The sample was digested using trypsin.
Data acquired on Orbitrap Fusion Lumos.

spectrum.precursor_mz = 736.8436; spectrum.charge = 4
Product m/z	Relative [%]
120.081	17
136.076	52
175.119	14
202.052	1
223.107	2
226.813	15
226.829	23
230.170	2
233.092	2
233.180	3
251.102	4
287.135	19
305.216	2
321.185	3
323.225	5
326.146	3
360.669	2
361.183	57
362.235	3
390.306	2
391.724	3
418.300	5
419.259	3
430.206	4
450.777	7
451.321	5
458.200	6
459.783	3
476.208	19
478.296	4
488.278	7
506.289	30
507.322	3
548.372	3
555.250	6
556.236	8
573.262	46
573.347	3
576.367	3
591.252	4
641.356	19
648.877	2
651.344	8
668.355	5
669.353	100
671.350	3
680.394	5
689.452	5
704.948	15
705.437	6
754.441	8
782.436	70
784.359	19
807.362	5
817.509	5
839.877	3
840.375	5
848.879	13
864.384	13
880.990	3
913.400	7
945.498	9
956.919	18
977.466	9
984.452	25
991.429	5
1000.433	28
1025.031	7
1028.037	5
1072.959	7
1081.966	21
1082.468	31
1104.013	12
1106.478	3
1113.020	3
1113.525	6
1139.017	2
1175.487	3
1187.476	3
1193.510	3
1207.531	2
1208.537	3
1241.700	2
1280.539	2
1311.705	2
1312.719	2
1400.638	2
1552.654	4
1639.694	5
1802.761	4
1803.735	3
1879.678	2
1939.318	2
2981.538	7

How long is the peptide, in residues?
The peptide is 24 residues long.

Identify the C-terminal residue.
That is arginine (R).

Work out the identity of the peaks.
y1 +R 175.119, y3 +GE 361.183, y4 +N[Deamidated] 476.208, y5 +P 573.262, y5++ 287.135, y6++ +F 360.669, y7 +S 807.362, y8 +G 864.384, y9 +I 977.466, y11 +DD 1207.531, y14++ +GFR 784.359, y15++ +E 848.879, y16++ +E 913.400, y17++ +S 956.919, y18++ +S 1000.433, y19++ +Y 1081.966, b1 +[TMTpro]-G 362.235, b2 +G 419.259, b3 +S 506.289, b4 +Y 669.353, b5 +I 782.436, b6 +Y 945.498, b15++ 984.452, b18++ +IGS 1113.020, y4-H2O 458.200, y5-H2O 555.250, y5-NH3 556.236, y15-H2O++ 839.877, y15-NH3++ 840.375, y18-H2O++ 991.429, y19-H2O++ 1072.959, b3-H2O 488.278, b4-H2O 651.344, b18-H2O++ 1104.013, a3 478.296, a4 641.356, a5 754.441, internal SY-CO 223.107, internal SY-H2O 233.092, internal SY 251.102, imm. F 120.081, imm. Y 136.076, intact tag 305.216, y19++ isotope 1082.468, b18++ isotope 1113.525

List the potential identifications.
{"[TMTpro]-GGSYIYSSEEGFRDDIGSFPN[Deamidated]GER": "99%"}

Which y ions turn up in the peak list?
y1, y3, y4, y5, y6, y7, y8, y9, y11, y14, y15, y16, y17, y18 and y19.

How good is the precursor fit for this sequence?
The calculated m/z is 736.8444, so the error is -1.0 ppm.

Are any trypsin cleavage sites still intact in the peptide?
Missed after R13; count 1.